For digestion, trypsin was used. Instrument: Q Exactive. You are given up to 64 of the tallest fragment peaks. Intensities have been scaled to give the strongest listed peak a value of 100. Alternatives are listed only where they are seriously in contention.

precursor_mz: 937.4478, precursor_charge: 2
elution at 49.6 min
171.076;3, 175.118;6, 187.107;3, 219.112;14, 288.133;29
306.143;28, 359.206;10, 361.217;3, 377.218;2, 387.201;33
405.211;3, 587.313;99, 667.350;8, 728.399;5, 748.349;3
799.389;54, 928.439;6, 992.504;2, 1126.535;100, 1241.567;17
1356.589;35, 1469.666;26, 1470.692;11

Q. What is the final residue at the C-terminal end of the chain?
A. Residue: arginine (R).

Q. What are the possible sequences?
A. FASVLDDPTEPDPSQ(+0.98)VR 95%

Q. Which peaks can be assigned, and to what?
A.
m/z 1126.535: y10
m/z 587.313: y5
m/z 799.389: y7
m/z 1356.589: y12
m/z 387.201: b4-18
m/z 288.133: b3-18
m/z 306.143: b3
m/z 1469.666: y13
m/z 1241.567: y11
m/z 219.112: b2
m/z 175.118: y1
m/z 928.439: y8
m/z 187.107: int(SV)
m/z 405.211: b4
m/z 748.349: b7
m/z 377.218: a4

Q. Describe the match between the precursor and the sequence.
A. Referenced to the computed m/z of 937.4443, the error is +3.7 ppm.

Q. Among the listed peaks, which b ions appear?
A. b2, b3, b4 and b7.

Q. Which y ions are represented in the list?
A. y1, y5, y7, y8, y10, y11, y12 and y13.

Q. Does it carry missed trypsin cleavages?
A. Count: 0.